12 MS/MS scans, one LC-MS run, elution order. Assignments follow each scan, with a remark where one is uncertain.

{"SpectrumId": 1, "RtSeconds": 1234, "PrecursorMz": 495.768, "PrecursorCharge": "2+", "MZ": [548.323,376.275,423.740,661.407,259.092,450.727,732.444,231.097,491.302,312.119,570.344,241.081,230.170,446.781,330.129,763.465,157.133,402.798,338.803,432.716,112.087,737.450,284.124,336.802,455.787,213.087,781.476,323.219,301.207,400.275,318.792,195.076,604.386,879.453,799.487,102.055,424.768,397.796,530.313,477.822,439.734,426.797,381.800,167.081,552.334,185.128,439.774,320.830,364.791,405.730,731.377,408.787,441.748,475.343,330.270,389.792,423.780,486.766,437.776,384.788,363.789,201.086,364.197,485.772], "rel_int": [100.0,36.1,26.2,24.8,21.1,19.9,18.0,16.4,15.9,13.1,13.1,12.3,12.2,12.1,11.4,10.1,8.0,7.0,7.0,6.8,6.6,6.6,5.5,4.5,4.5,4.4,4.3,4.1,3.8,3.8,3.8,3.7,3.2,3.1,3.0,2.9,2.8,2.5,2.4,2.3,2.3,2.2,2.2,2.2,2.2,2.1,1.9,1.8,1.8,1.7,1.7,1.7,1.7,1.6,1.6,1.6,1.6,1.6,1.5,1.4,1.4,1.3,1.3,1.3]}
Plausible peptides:
1) [Acetyl]-SAEGVEK[TMT6plex]: probable
Theoretical neutral mass: 989.5232 Da
Neutral mass: 989.521 Da
Labelled peaks:
a(1) 102.055
b(2) 201.086
intact tag 230.170
b(3)-H2O 312.119
b(3) 330.129
y(1) 376.275
prec-H2O++ 486.766
y(3) 604.386
y(4) 661.407

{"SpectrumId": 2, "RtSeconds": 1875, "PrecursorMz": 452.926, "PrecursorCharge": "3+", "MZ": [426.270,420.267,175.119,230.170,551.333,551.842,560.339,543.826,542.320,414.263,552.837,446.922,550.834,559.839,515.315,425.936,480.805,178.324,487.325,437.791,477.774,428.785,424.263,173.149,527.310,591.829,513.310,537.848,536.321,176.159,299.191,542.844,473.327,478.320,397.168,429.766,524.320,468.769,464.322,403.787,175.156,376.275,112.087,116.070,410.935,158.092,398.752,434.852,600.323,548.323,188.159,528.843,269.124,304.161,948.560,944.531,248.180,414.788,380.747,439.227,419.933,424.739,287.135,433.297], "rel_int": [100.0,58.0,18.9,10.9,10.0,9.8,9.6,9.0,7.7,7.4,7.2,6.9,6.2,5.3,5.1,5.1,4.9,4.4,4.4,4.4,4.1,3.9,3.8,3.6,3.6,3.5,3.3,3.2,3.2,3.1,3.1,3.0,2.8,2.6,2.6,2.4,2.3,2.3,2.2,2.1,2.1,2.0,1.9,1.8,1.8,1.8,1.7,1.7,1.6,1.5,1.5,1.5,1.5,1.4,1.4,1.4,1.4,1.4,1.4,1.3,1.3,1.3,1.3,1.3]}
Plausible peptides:
1) [TMT6plex]-S[Phospho]LSK[TMT6plex]VER: confident
Theoretical neutral mass: 1355.7580 Da
Neutral mass: 1355.756 Da
Labelled peaks:
immonium R-NH3 112.087
y(1)-NH3 158.092
y(1) 175.119
intact tag 230.170
y(2)-NH3 287.135
y(2) 304.161
y(4)++ 380.747
b(1) 397.168
prec-H3PO4+++ 420.267
y(5)++ 424.263
b(4)-H3PO4++ 428.785
prec-H2O+++ 446.922
b(4)-H2O++ 468.769
b(4)++ 477.774
b(5)-H3PO4++ 478.320
y(6)++ 480.805
b(5)++ 527.310
b(6)-H3PO4++ 542.844
b(6)++ 591.829

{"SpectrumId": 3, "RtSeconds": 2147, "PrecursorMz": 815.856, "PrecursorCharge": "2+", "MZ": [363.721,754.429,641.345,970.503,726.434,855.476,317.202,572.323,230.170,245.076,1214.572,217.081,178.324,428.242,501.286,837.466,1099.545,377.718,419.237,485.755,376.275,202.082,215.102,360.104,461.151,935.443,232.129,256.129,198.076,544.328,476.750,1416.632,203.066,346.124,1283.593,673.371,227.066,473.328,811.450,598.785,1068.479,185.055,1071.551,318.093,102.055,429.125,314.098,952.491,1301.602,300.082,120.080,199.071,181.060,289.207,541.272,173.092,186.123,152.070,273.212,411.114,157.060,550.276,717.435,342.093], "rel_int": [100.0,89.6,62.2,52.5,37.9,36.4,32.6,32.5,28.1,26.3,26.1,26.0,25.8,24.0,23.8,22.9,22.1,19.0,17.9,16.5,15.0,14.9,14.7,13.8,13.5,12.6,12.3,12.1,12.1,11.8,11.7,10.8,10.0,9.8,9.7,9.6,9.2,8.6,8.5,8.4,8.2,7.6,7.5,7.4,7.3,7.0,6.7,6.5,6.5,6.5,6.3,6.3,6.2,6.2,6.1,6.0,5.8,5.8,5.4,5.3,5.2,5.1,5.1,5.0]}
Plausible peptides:
1) [TMT6plex]-SPSAS[Phospho]ITDEDSNV: confident
Theoretical neutral mass: 1629.6974 Da
Neutral mass: 1629.697 Da
Labelled peaks:
immonium E 102.055
y(2)-NH3 215.102
intact tag 230.170
y(2) 232.129
int. PSA 256.129
a(1) 289.207
b(1) 317.202
int. DED-H2O 342.093
int. TDE 346.124
int. DED 360.104
int. TDED 461.151
b(3) 501.286
a(4) 544.328
b(4) 572.323
b(5)-H3PO4 641.345
b(6)-H3PO4 754.429
b(7)-H3PO4 855.476
b(7)-H2O 935.443
b(8)-H3PO4 970.503
b(8) 1068.479
b(9)-H3PO4 1099.545
b(10)-H3PO4 1214.572
b(11)-H3PO4 1301.602

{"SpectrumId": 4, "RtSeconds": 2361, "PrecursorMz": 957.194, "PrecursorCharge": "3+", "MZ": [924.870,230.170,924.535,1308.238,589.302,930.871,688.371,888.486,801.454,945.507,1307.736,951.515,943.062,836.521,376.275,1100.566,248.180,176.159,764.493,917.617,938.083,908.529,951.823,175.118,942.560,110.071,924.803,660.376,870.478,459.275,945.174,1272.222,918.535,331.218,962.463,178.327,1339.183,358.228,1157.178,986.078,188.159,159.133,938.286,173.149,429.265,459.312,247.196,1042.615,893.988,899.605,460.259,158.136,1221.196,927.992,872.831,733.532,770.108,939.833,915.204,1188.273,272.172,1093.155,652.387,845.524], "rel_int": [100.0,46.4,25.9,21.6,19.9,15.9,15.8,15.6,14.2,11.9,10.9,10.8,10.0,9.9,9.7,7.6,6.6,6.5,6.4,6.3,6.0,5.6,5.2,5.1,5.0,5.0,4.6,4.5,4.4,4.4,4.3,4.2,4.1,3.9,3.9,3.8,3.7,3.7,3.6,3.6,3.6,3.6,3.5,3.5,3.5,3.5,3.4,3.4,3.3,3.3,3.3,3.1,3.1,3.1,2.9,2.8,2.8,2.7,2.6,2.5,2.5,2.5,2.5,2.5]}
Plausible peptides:
1) [TMT6plex]-TEEVLSPDGSPSK[TMT6plex]S[Phospho]PSK[TMT6plex]K[TMT6plex]: probable
2) [TMT6plex]-TEEVLSPDGSPS[Phospho]K[TMT6plex]SPSK[TMT6plex]K[TMT6plex]: unlikely
The peaks do not settle the modification site.
Theoretical neutral mass: 2868.5657 Da
Neutral mass: 2868.560 Da
Labelled peaks (first sequence):
intact tag 230.170
b(1) 331.218
y(1) 376.275
y(4)++ 459.312
b(2) 460.259
b(3) 589.302
a(4) 660.376
b(4) 688.371
y(2) 733.532
y(8)-H3PO4++ 764.493
b(5) 801.454
y(10)-H3PO4++ 836.521
b(6)-H2O 870.478
b(6) 888.486
y(4)-H2O 899.605
y(4) 917.617
prec-H3PO4+++ 924.535
b(14)-H3PO4++ 927.992
y(12)-H3PO4++ 942.560
y(12)-H3PO4++ 13C 943.062
prec-NH3+++ 951.515
y(13)-H3PO4++ 986.078
y(14)-H3PO4++ 1042.615
b(8) 1100.566
y(17)-H3PO4++ 1221.196

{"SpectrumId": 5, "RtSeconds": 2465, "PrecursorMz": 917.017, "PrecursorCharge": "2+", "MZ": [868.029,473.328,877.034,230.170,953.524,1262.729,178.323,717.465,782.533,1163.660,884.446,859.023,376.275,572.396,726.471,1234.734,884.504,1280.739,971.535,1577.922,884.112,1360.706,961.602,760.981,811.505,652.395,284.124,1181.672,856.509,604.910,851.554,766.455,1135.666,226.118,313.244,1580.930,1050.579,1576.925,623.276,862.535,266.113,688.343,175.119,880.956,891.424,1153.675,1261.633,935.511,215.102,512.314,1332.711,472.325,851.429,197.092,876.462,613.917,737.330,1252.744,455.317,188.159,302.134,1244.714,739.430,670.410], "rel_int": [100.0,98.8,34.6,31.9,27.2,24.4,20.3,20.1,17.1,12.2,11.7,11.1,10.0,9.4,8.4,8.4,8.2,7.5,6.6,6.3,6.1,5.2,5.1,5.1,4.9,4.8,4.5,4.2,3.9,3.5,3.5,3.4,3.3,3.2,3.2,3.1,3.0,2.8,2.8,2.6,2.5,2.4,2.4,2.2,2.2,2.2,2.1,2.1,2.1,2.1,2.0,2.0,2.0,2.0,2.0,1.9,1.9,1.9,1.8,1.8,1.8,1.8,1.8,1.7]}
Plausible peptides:
1) [Acetyl]-ATSPQK[TMT6plex]S[Phospho]PLVPK[TMT6plex]: confident
Theoretical neutral mass: 1832.0214 Da
Neutral mass: 1832.019 Da
Labelled peaks:
b(2)-H2O 197.092
b(2) 215.102
int. PQ 226.118
intact tag 230.170
b(3)-H2O 284.124
b(3) 302.134
y(1) 376.275
y(2)-H2O 455.317
y(2) 473.328
y(3) 572.396
y(7)-H3PO4++ 604.910
int. SPQK[TMT6plex] 670.410
y(9)-H3PO4++ 717.465
y(10)-H3PO4++ 760.981
y(9)++ 766.455
y(5) 782.533
y(11)-H3PO4++ 811.505
y(6)-H3PO4 851.554
a(6) 856.509
prec-H3PO4++ 868.029
b(6) 884.504
b(7)-H3PO4 953.524
b(8)-H3PO4 1050.579
b(9)-H3PO4 1163.660
b(9) 1261.633
b(10)-H3PO4 1262.729
a(10) 1332.711
b(10) 1360.706

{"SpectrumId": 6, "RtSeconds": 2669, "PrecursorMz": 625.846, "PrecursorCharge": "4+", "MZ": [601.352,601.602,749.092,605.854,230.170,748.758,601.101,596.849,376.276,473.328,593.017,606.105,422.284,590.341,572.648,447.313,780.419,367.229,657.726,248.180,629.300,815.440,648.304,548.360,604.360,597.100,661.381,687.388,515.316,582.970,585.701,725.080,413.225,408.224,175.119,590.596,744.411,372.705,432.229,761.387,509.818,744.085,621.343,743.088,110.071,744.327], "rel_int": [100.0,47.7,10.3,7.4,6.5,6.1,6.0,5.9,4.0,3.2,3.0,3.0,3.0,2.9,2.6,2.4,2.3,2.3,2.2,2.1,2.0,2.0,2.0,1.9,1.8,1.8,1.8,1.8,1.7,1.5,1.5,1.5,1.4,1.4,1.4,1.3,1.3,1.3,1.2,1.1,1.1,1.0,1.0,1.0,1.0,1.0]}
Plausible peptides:
1) [TMT6plex]-SDSELVSK[TMT6plex]S[Phospho]ADRLTPK[TMT6plex]: possible
2) [TMT6plex]-SDSELVS[Phospho]K[TMT6plex]SADRLTPK[TMT6plex]: possible
The peaks do not settle the modification site.
Neutral mass: 2499.355 Da
Labelled peaks (first sequence):
intact tag 230.170
y(1) 376.276
y(5)++ 422.284
b(2) 432.229
y(2) 473.328
y(7)++ 515.316
prec-H3PO4++++ 601.352
prec-H3PO4++++ 13C 601.602
prec-H2O++++ 621.343
b(4) 648.304
b(9)-H3PO4++ 687.388
b(5) 761.387
b(11)-H3PO4++ 780.419

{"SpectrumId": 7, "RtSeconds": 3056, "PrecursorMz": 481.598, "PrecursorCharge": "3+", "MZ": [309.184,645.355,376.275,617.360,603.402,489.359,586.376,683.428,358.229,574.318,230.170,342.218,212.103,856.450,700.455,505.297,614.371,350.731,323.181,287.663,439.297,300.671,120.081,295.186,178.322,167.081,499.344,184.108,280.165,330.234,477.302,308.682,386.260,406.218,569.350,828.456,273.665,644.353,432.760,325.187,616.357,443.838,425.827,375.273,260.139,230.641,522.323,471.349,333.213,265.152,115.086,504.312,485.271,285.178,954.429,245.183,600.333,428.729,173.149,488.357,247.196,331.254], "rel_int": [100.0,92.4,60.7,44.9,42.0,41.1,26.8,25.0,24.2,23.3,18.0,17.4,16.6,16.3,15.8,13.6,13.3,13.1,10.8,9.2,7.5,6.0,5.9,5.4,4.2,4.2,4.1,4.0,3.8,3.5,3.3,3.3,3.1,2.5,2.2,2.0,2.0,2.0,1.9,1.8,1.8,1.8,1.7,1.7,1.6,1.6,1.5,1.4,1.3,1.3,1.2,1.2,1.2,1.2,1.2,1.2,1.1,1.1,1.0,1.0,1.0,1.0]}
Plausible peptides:
1) [TMT6plex]-QFS[Phospho]APNLK[TMT6plex]: confident
Theoretical neutral mass: 1441.7736 Da
Neutral mass: 1441.772 Da
Labelled peaks:
immonium F 120.081
int. PN-CO 184.108
int. PN 212.103
intact tag 230.170
y(2)++ 245.183
int. PNL 325.187
a(1) 330.234
y(4)-NH3++ 342.218
y(4)++ 350.731
b(1) 358.229
y(1) 376.275
y(2)-H2O 471.349
a(2) 477.302
y(2) 489.359
b(2) 505.297
b(3)-H3PO4 574.318
y(3)-NH3 586.376
y(3) 603.402
b(4)-H3PO4 645.355
y(4)-NH3 683.428
y(4) 700.455
b(6)-H3PO4 856.450
b(6) 954.429

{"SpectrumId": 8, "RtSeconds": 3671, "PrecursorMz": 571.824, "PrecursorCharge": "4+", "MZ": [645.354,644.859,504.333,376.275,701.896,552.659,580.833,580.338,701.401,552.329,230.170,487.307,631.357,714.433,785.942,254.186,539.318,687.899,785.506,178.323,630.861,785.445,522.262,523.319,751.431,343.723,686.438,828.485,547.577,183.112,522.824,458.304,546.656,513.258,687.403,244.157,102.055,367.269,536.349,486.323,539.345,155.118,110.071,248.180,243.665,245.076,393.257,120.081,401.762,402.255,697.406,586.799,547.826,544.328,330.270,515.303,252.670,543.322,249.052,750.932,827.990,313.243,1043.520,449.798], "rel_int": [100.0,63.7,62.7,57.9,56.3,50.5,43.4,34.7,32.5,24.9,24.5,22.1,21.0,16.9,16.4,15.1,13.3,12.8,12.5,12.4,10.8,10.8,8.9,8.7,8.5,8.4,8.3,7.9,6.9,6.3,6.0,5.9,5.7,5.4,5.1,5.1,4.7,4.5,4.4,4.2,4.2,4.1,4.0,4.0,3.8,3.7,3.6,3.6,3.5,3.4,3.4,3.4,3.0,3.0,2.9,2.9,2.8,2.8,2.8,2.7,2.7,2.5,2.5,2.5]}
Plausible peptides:
1) [TMT6plex]-SK[TMT6plex]QLEDELVS[Phospho]LQK[TMT6plex]: confident
Theoretical neutral mass: 2283.2696 Da
Neutral mass: 2283.267 Da
Labelled peaks:
immonium E 102.055
intact tag 230.170
y(2)-NH3++ 244.157
y(2)++ 252.670
y(4)-H3PO4++ 343.723
y(1) 376.275
b(3)++ 401.762
b(4)++ 458.304
y(2)-H2O 486.323
y(2)-NH3 487.307
y(2) 504.333
b(5)++ 522.824
b(6)++ 580.338
b(7)++ 644.859
y(4)-H3PO4 686.438
b(8)++ 701.401
b(9)++ 750.932
b(10)-H3PO4++ 785.445
b(10)-H3PO4++ 13C 785.942

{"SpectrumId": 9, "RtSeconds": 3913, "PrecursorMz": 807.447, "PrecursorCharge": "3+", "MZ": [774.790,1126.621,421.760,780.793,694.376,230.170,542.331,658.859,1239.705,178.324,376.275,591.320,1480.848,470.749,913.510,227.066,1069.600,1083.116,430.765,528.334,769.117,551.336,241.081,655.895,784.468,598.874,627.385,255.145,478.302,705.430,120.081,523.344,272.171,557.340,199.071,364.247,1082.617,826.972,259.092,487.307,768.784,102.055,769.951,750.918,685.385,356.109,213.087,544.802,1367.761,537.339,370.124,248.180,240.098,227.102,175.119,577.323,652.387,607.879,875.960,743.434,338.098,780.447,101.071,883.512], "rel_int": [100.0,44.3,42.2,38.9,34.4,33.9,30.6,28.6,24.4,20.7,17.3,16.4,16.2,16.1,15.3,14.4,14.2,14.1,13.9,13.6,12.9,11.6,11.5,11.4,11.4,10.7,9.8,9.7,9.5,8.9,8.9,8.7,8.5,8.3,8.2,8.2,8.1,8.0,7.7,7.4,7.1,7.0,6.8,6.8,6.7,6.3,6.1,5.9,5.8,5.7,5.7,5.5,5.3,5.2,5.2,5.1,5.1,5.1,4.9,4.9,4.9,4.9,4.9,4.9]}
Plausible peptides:
1) [TMT6plex]-AK[TMT6plex]S[Phospho]DLQLGGVENLATLPR: confident
Theoretical neutral mass: 2419.3242 Da
Neutral mass: 2419.319 Da
Labelled peaks:
immonium Q 101.071
immonium E 102.055
y(1) 175.119
intact tag 230.170
y(2)-NH3 255.145
y(2) 272.171
b(3)-H3PO4++ 364.247
b(4)-H3PO4++ 421.760
b(4)++ 470.749
b(5)-H3PO4++ 478.302
b(6)-H3PO4++ 542.331
y(5) 557.340
b(6)++ 591.320
b(7)-H3PO4++ 598.874
b(8)-H3PO4++ 627.385
b(9)-H3PO4++ 655.895
b(10)-H3PO4++ 705.430
b(11)-H3PO4++ 769.951
prec-H3PO4+++ 774.790
y(7) 784.468
b(12)-H3PO4++ 826.972
b(12)++ 875.960
b(13)-H3PO4++ 883.512
y(8) 913.510
y(10) 1069.600
y(11) 1126.621
y(12) 1239.705
y(13) 1367.761
y(14) 1480.848

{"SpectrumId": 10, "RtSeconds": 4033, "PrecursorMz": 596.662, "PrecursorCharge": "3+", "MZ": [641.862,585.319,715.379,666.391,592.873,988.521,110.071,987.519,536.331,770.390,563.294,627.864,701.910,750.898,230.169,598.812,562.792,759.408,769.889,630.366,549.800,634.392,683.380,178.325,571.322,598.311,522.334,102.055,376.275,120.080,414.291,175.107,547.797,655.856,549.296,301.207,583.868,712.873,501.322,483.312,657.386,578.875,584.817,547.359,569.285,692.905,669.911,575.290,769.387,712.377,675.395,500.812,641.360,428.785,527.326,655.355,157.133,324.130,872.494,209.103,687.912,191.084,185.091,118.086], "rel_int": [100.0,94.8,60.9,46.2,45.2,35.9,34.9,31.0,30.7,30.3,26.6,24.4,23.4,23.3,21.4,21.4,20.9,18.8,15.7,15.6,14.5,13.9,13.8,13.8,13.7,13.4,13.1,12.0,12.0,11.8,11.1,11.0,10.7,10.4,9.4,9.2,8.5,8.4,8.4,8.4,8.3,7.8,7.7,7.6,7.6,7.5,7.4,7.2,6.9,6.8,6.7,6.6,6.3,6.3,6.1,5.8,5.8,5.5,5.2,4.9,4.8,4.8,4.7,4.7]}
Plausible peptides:
1) [TMT6plex]-K[TMT6plex]ISS[Phospho]SGALM[Oxidation]ALGV: possible
2) [TMT6plex]-K[TMT6plex]IS[Phospho]SSGALM[Oxidation]ALGV: unlikely
The peaks do not settle the modification site.
Neutral mass: 1786.964 Da
Labelled peaks (first sequence):
y(1) 118.086
y(2) 175.107
intact tag 230.169
b(4)-H3PO4++ 428.785
b(6)-H3PO4++ 500.812
b(7)-H3PO4++ 536.331
b(6)++ 549.800
b(7)++ 585.319
b(8)-H3PO4++ 592.873
b(8)++ 641.862
b(9)-H3PO4++ 666.391
b(10)-H3PO4++ 701.910
b(9)++ 715.379
b(10)++ 750.898

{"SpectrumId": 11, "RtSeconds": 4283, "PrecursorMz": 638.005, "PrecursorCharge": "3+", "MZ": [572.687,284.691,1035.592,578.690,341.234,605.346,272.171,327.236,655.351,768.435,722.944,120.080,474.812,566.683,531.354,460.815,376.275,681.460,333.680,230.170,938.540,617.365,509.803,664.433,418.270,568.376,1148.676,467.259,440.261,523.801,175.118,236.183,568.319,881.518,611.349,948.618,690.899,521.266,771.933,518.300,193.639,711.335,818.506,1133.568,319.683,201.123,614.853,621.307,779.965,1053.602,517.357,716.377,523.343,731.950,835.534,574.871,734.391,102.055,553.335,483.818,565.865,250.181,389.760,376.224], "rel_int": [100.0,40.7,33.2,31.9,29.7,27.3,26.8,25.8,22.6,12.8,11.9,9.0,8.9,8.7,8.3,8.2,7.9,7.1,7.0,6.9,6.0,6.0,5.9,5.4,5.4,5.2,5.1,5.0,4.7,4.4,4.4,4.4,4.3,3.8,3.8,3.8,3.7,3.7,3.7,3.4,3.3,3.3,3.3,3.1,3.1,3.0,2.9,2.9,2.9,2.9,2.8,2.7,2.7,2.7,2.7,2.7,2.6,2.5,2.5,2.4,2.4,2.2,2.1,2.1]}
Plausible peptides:
1) [TMT6plex]-RLS[Phospho]LPGLLSQVS[Phospho]PR: confident
Theoretical neutral mass: 1910.9947 Da
Neutral mass: 1910.993 Da
Labelled peaks:
y(1) 175.118
b(1)++ 193.639
int. LS 201.123
intact tag 230.170
b(2)++ 250.181
y(2) 272.171
b(3)-H3PO4++ 284.691
b(3)++ 333.680
b(4)-H3PO4++ 341.234
b(5)-H3PO4++ 389.760
b(6)-H3PO4++ 418.270
y(4)-H3PO4 440.261
b(6)++ 467.259
b(7)-H3PO4++ 474.812
y(10)-H3PO4++ 518.300
b(7)++ 523.801
b(8)-H3PO4++ 531.354
y(5)-H3PO4 568.319
b(3)-H3PO4 568.376
b(9)-H3PO4++ 574.871
prec-H3PO4+++ 605.346
b(9)-H2O++ 614.853
y(6)-H3PO4 655.351
b(4)-H3PO4 681.460
y(7)-H3PO4 768.435
b(12)-H3PO4++ 771.933
b(6)-H3PO4 835.534
y(8)-H3PO4 881.518
y(9)-H3PO4 938.540
b(7)-H3PO4 948.618
y(10)-H3PO4 1035.592
y(10) 1133.568
y(11)-H3PO4 1148.676

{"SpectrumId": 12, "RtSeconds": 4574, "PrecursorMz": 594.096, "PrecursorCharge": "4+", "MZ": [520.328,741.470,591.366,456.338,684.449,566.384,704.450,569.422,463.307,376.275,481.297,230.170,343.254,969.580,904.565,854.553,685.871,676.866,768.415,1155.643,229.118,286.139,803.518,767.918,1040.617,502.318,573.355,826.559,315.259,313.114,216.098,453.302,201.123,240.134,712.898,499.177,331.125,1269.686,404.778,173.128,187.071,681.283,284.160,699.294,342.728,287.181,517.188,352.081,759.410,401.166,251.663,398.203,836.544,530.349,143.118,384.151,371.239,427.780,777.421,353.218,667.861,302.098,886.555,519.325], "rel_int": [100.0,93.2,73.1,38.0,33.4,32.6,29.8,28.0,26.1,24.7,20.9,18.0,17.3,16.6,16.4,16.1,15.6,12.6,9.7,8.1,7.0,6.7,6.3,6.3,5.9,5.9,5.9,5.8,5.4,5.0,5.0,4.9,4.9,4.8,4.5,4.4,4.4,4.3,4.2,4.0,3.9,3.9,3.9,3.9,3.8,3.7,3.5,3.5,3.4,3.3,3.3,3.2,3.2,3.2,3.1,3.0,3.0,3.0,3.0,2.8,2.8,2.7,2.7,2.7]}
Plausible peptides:
1) [TMT6plex]-IILDGLDADNTVTVIAGSK[TMT6plex]: confident
Theoretical neutral mass: 2372.3568 Da
Neutral mass: 2372.355 Da
Labelled peaks:
int. TV-CO 173.128
int. DA 187.071
int. TV 201.123
int. NT 216.098
int. LD 229.118
intact tag 230.170
y(3)-H2O++ 251.663
int. LDG 286.139
y(4)-H2O++ 287.181
int. DAD 302.098
int. DNT-H2O 313.114
a(1) 315.259
int. DNT 331.125
b(1) 343.254
y(1) 376.275
int. DGLD 401.166
b(2) 456.338
y(2) 463.307
y(8)++ 502.318
y(3) 520.328
b(3) 569.422
y(4)-H2O 573.355
y(4) 591.366
b(4) 684.449
y(5) 704.450
b(5) 741.470
y(6) 803.518
a(6) 826.559
b(6)-H2O 836.544
b(6) 854.553
y(7)-H2O 886.555
y(7) 904.565
b(7) 969.580
b(8) 1040.617
b(9) 1155.643
b(10) 1269.686

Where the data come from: Species of origin: Mus musculus. Recorded for this sample: strain: C57BL/6J; material: quadriceps muscle; extract: TiO2 phosphopeptide enrichment (acetyl-lysine flow-through); sex: female; mixed groups: young, aged, aged + Corylin, pooled reference. Digestion was done with trypsin. These spectra were measured on Orbitrap Fusion Lumos.